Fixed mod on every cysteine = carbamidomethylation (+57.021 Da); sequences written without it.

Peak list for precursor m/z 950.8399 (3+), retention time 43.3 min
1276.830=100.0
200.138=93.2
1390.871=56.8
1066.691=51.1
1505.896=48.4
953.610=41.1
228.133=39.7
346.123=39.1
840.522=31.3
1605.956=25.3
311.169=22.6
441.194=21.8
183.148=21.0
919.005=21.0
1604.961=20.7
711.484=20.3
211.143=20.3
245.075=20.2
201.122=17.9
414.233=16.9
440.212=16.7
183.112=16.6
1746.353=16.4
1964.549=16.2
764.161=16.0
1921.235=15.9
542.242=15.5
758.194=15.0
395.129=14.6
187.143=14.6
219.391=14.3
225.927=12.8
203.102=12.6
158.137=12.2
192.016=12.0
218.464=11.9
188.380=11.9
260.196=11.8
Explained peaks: 183.148 [int PI-28], 200.138 [a2], 211.143 [int PI], 228.133 [b2], 245.075 [int ED], 311.169 [b3-18], 346.123 [int TED], 414.233 [int TIQA], 440.212 [b4-18], 441.194 [b4-17], 711.484 [y6], 840.522 [y7], 953.610 [y8], 1066.691 [y9], 1276.830 [y11], 1390.871 [y12], 1505.896 [y13], 1604.961 [y14], 1605.956 [y14+i]
Peptide: NLTEDETIQAMVDNPILIERPIVVK (90%)
Modifications: none | Elemental formula: C125H212N32O41S | Calculated mass: 2849.5208 Da | Share of listed intensity explained: 72% | Bonds covered: 9 of 24 | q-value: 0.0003 | Neutral mass: 2849.498 Da | Order not fixed by the main ion series: N1-L2, T3-M11, P15-I16, R20-K25

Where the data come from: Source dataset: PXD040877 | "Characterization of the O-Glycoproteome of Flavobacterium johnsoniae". In terms of species, the sample is from Flavobacterium johnsoniae UW101. Recorded for this sample: strain: UW101; material: soluble fraction; extract: SDS-PAGE gel bands, trypsin digest. Digest: trypsin. Run on Orbitrap Fusion Lumos.